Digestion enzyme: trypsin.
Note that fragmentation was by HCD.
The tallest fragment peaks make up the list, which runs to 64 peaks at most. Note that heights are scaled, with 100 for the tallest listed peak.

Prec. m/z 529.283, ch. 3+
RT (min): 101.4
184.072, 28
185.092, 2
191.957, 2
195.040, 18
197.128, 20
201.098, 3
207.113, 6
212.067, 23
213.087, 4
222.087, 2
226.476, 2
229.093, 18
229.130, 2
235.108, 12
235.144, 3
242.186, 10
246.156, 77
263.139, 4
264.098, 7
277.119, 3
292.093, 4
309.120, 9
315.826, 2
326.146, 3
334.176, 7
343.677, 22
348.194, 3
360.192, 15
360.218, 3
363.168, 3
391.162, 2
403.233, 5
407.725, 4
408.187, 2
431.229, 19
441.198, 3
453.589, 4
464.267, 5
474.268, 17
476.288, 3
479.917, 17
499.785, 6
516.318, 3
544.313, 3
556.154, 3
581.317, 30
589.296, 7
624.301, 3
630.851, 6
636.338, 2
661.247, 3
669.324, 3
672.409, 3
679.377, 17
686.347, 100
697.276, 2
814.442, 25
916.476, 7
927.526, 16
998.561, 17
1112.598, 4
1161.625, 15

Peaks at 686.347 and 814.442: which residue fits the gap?
The spacing of 128.095 matches lysine (K), whose residue mass is 128.095.

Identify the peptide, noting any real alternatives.
NNPVYALKPDLDAR, 0.99

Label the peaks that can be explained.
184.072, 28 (unassigned)
185.092, 2 (int(PD-CO))
191.957, 2 (unassigned)
195.040, 18 (unassigned)
197.128, 20 (int(PV))
201.098, 3 (a2)
207.113, 6 (int(YA-CO))
212.067, 23 (b2-NH3)
213.087, 4 (int(PD))
222.087, 2 (unassigned)
226.476, 2 (unassigned)
229.093, 18 (b2)
229.130, 2 (y2-NH3)
235.108, 12 (int(YA))
235.144, 3 (int(VY-CO))
242.186, 10 (int(LK))
246.156, 77 (y2)
263.139, 4 (int(VY))
264.098, 7 (unassigned)
277.119, 3 (unassigned)
292.093, 4 (unassigned)
309.120, 9 (b3-NH3)
315.826, 2 (unassigned)
326.146, 3 (b3)
334.176, 7 (int(VYA))
343.677, 22 (y6++)
348.194, 3 (int(YAL))
360.192, 15 (int(PVY))
360.218, 3 (unassigned)
363.168, 3 (unassigned)
391.162, 2 (unassigned)
403.233, 5 (unassigned)
407.725, 4 (y7++)
408.187, 2 (b4-NH3)
431.229, 19 (int(PVYA))
441.198, 3 (int(PDLD))
453.589, 4 (unassigned)
464.267, 5 (y8++)
474.268, 17 (y4)
476.288, 3 (int(YALK))
479.917, 17 (unassigned)
499.785, 6 (y9++)
516.318, 3 (unassigned)
544.313, 3 (int(PVYAL))
556.154, 3 (unassigned)
581.317, 30 (y10++)
589.296, 7 (y5)
624.301, 3 (unassigned)
630.851, 6 (y11++)
636.338, 2 (unassigned)
661.247, 3 (unassigned)
669.324, 3 (y6-NH3)
672.409, 3 (int(PVYALK))
679.377, 17 (y12++)
686.347, 100 (y6)
697.276, 2 (unassigned)
814.442, 25 (y7)
916.476, 7 (unassigned)
927.526, 16 (y8)
998.561, 17 (y9)
1112.598, 4 (unassigned)
1161.625, 15 (y10)

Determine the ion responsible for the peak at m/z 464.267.
For m/z 464.267, the assignment is y8++: the last 8 residues (LKPDLDAR), charge 2+.